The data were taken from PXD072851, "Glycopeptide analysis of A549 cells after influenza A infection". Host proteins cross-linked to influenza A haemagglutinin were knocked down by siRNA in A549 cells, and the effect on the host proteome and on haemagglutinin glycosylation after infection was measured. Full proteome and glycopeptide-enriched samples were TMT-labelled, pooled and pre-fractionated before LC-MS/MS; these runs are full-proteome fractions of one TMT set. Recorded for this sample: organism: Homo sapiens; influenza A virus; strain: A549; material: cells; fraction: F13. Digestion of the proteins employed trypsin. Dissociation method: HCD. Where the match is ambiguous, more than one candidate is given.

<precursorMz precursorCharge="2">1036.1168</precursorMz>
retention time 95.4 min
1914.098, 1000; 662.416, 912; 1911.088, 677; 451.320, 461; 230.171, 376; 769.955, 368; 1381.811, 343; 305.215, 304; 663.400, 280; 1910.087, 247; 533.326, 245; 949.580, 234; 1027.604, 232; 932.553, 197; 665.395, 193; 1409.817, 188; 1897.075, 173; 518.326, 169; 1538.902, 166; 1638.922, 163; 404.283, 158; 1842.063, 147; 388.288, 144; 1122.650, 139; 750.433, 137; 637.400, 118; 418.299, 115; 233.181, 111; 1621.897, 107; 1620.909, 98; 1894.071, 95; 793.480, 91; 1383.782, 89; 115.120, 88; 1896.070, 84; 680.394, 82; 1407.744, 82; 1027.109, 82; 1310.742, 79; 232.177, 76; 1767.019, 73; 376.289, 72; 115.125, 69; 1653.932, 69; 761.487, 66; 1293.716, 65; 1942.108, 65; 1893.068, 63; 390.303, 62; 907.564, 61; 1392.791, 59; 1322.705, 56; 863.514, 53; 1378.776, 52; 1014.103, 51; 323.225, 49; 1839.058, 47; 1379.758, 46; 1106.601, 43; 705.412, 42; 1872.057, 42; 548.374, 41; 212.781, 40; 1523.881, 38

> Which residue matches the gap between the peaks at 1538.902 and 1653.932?
The spacing comes out at 115.030. That corresponds to aspartate (D), residue mass 115.027.

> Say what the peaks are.
451.32 y1 +K(tmtpro)
662.42 y3 +PN
761.49 y4 +V
1122.65 y7 +PYT
1538.90 y10 +FLR
769.96 y10++
1653.93 y11 +D
418.30 b1 +(tmtpro)-L
533.33 b2 +D
680.39 b3 +F
793.48 b4 +L
949.58 b5 +R
1310.74 b8 +PYT
1409.82 b9 +V
705.41 b9++
1620.91 b11 +PN
932.55 b5-NH3
1293.72 b8-NH3
1392.79 b9-NH3
390.30 a1
1381.81 a9
1027.11 precursor-H2O++
1027.60 precursor-NH3++
305.22 whole tag

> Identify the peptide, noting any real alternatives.
(tmtpro)-LDFLRPYTVPNK(tmtpro), almost certain, 99%
Likely also present: (tmtpro)-VNFPENGFLSPDK(tmtpro) (2+), giving b2 518.33, y3 663.40, b3 665.40, y4 750.43, y5 863.51, b9 1322.71, y10 1407.74